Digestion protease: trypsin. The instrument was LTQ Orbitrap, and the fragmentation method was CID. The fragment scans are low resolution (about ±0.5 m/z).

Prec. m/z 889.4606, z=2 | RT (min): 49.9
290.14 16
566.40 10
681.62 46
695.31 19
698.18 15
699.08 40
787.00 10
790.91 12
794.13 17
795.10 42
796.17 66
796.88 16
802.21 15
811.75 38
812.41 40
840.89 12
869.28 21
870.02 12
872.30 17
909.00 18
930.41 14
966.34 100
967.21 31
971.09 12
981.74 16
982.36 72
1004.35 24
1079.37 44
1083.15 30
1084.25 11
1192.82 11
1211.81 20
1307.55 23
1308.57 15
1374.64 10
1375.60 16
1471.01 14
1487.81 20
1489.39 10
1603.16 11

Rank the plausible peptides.
VDNAADILGLTEYLDR
Estimated confidence: firm, 99%

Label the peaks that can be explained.
290.14  y2+
566.40  y4+
695.31  y5+
699.08  b7+
794.13  b8-H2O+
796.17  y6+
812.41  b8+
869.28  b9+
966.34  y8+
967.21  y8+ M+1
982.36  b10+
1079.37  y9+
1083.15  b11+
1084.25  b11+ M+1
1307.55  y11+
1308.57  y11+ M+1
1375.60  b13+

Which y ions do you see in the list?
y2, y4, y5, y6, y8, y9 and y11.

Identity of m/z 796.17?
That peak, m/z 796.17, is y6+: the last 6 residues (TEYLDR), charge 1+.

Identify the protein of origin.
Carbohydrate ABC transporter ATP-binding protein (CUT1 family) (C8U37_11175, A0A2T5IJI8), residues 116 to 131.